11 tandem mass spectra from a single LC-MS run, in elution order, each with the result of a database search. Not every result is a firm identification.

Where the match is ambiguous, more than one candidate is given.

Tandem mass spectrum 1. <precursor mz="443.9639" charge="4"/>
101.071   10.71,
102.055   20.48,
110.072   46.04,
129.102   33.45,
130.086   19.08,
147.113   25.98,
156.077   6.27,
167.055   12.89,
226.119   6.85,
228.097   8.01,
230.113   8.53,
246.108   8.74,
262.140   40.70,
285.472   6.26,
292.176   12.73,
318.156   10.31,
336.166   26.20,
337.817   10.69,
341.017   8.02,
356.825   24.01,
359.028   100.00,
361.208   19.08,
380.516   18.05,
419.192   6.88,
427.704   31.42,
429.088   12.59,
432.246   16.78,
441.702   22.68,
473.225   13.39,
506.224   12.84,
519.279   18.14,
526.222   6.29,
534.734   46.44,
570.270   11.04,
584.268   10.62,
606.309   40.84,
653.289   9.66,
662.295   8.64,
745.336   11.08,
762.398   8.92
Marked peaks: y1 at 147.113, y2 at 262.140, y3 at 361.208, y4 at 432.246, y5 at 519.279, y6 at 606.309, y8 at 762.398, b3 at 473.225, b5+++ at 230.113, b6 at 745.336, b7++ at 441.702, b8++ at 506.224, b8+++ at 337.817, b9++ at 534.734, b9+++ at 356.825, b10++ at 584.268, y1-H2O at 129.102, y1-NH3 at 130.086, b9-NH3++ at 526.222, b12-H2O++ at 662.295, a2 at 292.176, internal SSA-H2O at 228.097, internal SSA at 246.108, immonium Q at 101.071, immonium E at 102.055, immonium H at 110.072
Interpretation: RYH(+15.99)QSGHEGVSSAVDK (55%)

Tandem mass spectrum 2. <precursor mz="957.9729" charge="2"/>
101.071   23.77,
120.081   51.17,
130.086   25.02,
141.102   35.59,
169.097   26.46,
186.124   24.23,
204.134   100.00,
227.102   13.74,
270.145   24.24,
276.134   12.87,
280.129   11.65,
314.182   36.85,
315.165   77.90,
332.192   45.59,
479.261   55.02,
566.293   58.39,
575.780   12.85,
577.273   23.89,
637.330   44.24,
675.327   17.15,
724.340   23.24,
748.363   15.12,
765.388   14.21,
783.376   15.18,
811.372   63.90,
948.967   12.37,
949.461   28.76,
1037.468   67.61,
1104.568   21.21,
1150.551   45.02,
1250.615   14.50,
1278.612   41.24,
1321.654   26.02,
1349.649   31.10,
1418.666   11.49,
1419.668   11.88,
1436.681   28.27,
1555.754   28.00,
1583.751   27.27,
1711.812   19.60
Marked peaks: no ion series assigned
Interpretation: unknown

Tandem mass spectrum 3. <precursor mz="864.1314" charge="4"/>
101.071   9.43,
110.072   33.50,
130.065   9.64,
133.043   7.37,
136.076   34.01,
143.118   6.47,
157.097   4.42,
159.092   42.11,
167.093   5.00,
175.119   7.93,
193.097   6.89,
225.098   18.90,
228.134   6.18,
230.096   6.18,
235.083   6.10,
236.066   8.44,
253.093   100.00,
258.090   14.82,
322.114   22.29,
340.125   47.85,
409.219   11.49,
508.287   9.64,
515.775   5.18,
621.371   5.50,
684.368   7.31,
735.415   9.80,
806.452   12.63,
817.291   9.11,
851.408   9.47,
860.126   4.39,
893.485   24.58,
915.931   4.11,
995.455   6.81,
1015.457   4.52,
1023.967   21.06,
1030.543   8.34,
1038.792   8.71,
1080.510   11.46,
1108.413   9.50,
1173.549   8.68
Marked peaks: no ion series assigned
Interpretation: unassigned

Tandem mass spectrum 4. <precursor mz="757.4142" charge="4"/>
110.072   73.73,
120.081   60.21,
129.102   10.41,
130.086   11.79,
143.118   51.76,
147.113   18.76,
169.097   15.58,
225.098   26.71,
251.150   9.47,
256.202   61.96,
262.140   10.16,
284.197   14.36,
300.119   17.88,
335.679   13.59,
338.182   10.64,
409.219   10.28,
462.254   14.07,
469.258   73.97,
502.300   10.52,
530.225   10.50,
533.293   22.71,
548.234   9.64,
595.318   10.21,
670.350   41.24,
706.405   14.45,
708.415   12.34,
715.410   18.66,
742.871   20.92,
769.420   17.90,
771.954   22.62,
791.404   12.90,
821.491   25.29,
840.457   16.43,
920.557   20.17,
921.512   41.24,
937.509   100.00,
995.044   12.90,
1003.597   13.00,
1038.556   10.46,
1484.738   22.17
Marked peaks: y1 at 147.113, y2 at 262.140, y4 at 462.254, y5 at 533.293, y6 at 670.350, y6++ at 335.679, y7 at 769.420, y8 at 840.457, y9 at 937.509, y9++ at 469.258, y10 at 1038.556, y14 at 1484.738, y14++ at 742.871, b2 at 284.197, b5 at 595.318, b7 at 821.491, b8 at 920.557, b13++ at 715.410, b14++ at 771.954, b17++ at 921.512, b18++ at 995.044, y1-H2O at 129.102, y1-NH3 at 130.086, b9-H2O at 1003.597, b9-H2O++ at 502.300, b13-H2O++ at 706.405, a1 at 143.118, a2 at 256.202, internal PA at 169.097, internal SH at 225.098, internal HL at 251.150, internal PSD at 300.119, internal LSH at 338.182, internal LASH at 409.219, internal PSDFT at 548.234, immonium H at 110.072, immonium F at 120.081
Interpretation: (+57.02)-LLSHSLLVTLASHLPSDFTPAVHASLDK (55%) / LLSH(+57.02)SLLVTLASHLPSDFTPAVHASLDK (5%)
The site of the modification is ambiguous.

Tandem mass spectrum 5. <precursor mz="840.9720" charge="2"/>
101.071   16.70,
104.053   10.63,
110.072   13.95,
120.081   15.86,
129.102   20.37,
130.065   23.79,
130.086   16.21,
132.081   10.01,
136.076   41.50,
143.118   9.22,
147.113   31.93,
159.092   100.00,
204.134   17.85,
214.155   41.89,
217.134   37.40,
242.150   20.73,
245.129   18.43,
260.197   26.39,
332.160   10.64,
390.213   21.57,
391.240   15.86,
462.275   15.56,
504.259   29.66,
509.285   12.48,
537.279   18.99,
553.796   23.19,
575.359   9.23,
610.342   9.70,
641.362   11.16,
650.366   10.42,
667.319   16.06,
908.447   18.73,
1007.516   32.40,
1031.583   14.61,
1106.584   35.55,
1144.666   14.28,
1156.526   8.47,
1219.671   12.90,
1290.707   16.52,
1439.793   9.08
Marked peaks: y1 at 147.113, y2 at 260.197, y3 at 391.240, y4 at 462.275, y5 at 575.359, y9 at 1031.583, y10 at 1144.666, y11++ at 641.362, y13 at 1439.793, b2 at 242.150, b5 at 537.279, b6 at 650.366, b8 at 908.447, b9 at 1007.516, b9++ at 504.259, b10 at 1106.584, b10++ at 553.796, b11 at 1219.671, b11++ at 610.342, b12 at 1290.707, y1-H2O at 129.102, y1-NH3 at 130.086, a1 at 101.071, a2 at 214.155, a5 at 509.285, immonium M at 104.053, immonium H at 110.072
Interpretation: (+57.02)-ALTGHLEEVVLAMLK (45%)

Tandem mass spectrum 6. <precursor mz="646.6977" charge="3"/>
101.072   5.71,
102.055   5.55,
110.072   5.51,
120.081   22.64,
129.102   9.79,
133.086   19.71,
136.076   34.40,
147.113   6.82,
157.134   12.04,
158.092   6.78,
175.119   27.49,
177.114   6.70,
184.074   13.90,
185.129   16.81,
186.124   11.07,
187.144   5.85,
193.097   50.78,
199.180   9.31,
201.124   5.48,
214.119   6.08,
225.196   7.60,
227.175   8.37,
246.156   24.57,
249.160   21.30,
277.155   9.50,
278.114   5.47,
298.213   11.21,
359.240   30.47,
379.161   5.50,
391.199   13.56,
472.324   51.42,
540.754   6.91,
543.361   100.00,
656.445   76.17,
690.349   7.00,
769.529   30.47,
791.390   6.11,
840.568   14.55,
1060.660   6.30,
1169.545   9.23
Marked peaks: no ion series assigned
Interpretation: no peptide assigned

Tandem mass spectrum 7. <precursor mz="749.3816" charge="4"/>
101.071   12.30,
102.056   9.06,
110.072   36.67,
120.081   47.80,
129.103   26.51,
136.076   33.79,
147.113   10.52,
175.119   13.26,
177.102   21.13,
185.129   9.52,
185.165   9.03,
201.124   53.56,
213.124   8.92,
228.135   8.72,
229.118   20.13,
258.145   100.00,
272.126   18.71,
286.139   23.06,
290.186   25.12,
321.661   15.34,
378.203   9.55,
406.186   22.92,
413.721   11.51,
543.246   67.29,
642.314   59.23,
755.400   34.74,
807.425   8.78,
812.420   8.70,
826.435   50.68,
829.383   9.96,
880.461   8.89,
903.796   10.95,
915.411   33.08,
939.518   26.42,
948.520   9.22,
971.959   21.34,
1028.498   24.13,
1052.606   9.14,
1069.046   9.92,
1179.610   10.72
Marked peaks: no ion series assigned
Interpretation: unidentified

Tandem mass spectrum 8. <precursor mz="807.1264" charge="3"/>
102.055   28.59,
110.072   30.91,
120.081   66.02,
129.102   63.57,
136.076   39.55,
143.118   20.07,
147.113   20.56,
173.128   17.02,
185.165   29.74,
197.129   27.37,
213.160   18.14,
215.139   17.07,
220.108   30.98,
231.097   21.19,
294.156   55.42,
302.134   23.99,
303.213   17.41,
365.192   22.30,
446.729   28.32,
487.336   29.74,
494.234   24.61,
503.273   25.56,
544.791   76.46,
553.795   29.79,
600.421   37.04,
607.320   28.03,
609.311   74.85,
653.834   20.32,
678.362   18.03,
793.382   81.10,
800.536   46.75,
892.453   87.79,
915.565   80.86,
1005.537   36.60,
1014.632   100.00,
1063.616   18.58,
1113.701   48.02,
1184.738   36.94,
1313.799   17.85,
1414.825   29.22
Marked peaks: y1 at 147.113, y2 at 303.213, y4 at 487.336, y5 at 600.421, y7 at 800.536, y8 at 915.565, y9 at 1014.632, y10 at 1113.701, y11 at 1184.738, y13 at 1414.825, y20++ at 1063.616, b2 at 294.156, b3 at 365.192, b4 at 494.234, b5 at 607.320, b6 at 678.362, b7 at 793.382, b8 at 892.453, b8++ at 446.729, b9 at 1005.537, b9++ at 503.273, b10++ at 553.795, b12++ at 653.834, b10-H2O++ at 544.791, b11-H2O++ at 609.311, a1 at 129.102, internal VL-CO at 185.165, internal LT-H2O at 197.129, internal VL at 213.160, internal LT at 215.139, internal TE at 231.097, internal TEA at 302.134, immonium E at 102.055, immonium H at 110.072
Interpretation: (+57.02)-VHAELADVLTEAVVDSILAIRK (45%) / VH(+57.02)AELADVLTEAVVDSILAIRK (30%)
The site of the modification is ambiguous.

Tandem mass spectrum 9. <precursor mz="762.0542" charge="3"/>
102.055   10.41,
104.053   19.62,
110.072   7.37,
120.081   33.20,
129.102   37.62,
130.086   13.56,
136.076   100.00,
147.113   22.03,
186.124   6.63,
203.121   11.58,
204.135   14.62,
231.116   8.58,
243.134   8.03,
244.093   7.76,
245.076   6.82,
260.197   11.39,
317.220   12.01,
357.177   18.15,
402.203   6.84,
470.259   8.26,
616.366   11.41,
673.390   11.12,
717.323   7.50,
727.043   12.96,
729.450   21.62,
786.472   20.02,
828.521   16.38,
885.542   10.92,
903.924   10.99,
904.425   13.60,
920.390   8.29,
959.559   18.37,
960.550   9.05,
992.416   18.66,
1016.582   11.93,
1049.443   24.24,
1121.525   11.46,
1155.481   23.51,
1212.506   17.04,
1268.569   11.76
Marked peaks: no ion series assigned
Interpretation: not identified

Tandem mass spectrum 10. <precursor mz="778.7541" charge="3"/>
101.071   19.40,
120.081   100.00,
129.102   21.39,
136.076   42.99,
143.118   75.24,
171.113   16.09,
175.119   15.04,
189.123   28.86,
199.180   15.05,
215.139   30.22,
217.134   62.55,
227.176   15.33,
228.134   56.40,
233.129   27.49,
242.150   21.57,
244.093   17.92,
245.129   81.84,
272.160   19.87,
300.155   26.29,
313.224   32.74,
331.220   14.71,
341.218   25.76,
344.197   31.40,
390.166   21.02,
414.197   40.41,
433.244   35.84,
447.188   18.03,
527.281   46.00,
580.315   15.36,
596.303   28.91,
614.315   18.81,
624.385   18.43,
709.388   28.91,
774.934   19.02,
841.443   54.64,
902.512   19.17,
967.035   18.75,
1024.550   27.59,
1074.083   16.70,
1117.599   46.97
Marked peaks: y2 at 189.123, y4 at 433.244, y5 at 580.315, b1 at 171.113, b2 at 300.155, b3 at 414.197, b4 at 527.281, b5 at 614.315, b7 at 841.443, b5-H2O at 596.303, b6-H2O at 709.388, a1 at 143.118, a2 at 272.160, internal LL-CO at 199.180, internal FP-CO at 217.134, internal LL at 227.176, internal NL at 228.134, internal LQ at 242.150, internal EN at 244.093, internal FP at 245.129, internal PFV at 344.197, internal PYE at 390.166, internal PYEG at 447.188, immonium Q at 101.071, immonium F at 120.081, immonium Y at 136.076
Interpretation: (+57.02)-LENLSLNPYEGLLLQFPFVA (40%)

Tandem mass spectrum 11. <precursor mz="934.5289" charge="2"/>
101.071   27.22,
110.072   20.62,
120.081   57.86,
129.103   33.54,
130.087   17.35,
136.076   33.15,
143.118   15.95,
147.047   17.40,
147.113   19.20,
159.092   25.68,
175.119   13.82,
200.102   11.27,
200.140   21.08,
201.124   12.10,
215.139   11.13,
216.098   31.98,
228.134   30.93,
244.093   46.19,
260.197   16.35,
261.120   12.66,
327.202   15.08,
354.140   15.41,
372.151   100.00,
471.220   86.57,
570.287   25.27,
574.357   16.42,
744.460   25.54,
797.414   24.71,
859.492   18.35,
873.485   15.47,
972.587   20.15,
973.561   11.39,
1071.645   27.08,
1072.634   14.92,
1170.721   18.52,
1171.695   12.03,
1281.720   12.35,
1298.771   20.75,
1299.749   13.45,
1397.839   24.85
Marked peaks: y1 at 147.113, y2 at 260.197, y5 at 574.357, y7 at 744.460, y8 at 859.492, y9 at 972.587, y10 at 1071.645, y11 at 1170.721, y12 at 1298.771, y13 at 1397.839, b2 at 244.093, b3 at 372.151, b4 at 471.220, b5 at 570.287, b7 at 797.414, y1-H2O at 129.103, y1-NH3 at 130.087, b3-H2O at 354.140, a2 at 216.098, internal AQ at 200.102, internal QV-CO at 200.140, internal LS at 201.124, internal QV at 228.134, internal QVV at 327.202, immonium Q at 101.071
Interpretation: (+57.02)-DAQVVQVVLDGLSNILK (65%) / D(+57.02)AQVVQVVLDGLSNILK (5%)
The site of the modification is ambiguous.

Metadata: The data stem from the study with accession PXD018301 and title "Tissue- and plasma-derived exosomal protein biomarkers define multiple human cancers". The study's record names Homo sapiens and Mus musculus. Experimental condition: strain: 4T1 (breast cancer cell line); material: exosomes from cell culture supernatant; extract: sequential ultracentrifugation, tryptic digest. Peptides were generated by digestion with trypsin. These are HCD spectra.